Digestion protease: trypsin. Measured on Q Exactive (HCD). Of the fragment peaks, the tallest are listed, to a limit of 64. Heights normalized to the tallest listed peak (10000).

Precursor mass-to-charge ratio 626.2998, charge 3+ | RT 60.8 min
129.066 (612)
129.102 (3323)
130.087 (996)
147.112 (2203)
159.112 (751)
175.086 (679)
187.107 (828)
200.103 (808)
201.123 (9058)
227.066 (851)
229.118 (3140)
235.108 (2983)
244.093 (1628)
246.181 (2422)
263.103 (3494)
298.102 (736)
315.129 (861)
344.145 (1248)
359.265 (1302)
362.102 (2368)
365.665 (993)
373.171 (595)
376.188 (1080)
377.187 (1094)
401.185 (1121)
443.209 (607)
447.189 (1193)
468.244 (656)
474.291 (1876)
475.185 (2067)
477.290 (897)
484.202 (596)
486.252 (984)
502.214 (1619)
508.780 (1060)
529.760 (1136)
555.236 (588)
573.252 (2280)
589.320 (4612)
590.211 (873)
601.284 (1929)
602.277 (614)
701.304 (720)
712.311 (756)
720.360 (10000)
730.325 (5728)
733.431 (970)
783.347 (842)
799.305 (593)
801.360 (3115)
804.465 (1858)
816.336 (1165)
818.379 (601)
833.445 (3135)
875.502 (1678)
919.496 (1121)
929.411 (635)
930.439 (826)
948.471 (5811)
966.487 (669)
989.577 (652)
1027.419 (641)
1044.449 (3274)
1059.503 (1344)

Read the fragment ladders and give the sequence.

Precursor m/z = 626.2998, charge = 3+, neutral mass = 1875.878 Da.

For the y series, read from the C-terminus and start from water plus a proton (19.018):
y1 147.112: +128.094 = K
y2 246.181: +99.069 = V
y3 359.265: +113.084 = L/I
y4 474.291: +115.026 = D
y5 589.320: +115.029 = D
y6 720.360: +131.040 = M
y7 833.445: +113.085 = L/I
y8 948.471: +115.026 = D
Subtracting the last y ion from MH+: 928.41 = a gap, not read here

Beginning at a proton (1.007), read the b ions from the N-terminus:
b2 229.118: +228.111 = a gap that could be D + L/I, or E + V, or M + P
b4 486.252: +257.134 = a gap that could be A + W, or E + K, or R + T
b5 601.284: +115.032 = D
b6 730.325: +129.041 = E
b7 801.360: +71.035 = A
b8 929.411: +128.051 = Q
b9 1044.449: +115.038 = D

From these steps alone: [228.111][257.134]DEAQDLMDDLVK. L stands for leucine or isoleucine, which have the same mass.

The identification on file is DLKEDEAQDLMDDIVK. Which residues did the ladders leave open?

Gap 228.111 -> DL (228.111)
Gap 257.134 -> KE (257.138)
Total: 1875.877 Da calculated, 1875.878 Da from the precursor.

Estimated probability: 99%
Explained peaks:
147.112	y1
246.181	y2
359.265	y3
474.291	y4
589.320	y5
720.360	y6
833.445	y7
948.471	y8
229.118	b2
486.252	b4
601.284	b5
730.325	b6
365.665	b6^2
801.360	b7
401.185	b7^2
929.411	b8
1044.449	b9
129.102	y1-18
130.087	y1-17
1059.503	y9-17
529.760	y9-18^2
468.244	b4-18
712.311	b6-18
783.347	b7-18
1027.419	b9-17
201.123	a2
200.103	internal AQ
244.093	internal QD
315.129	internal AQD
344.145	internal DDI
362.102	internal MDD
373.171	internal KED
475.185	internal DLMD
502.214	internal KEDE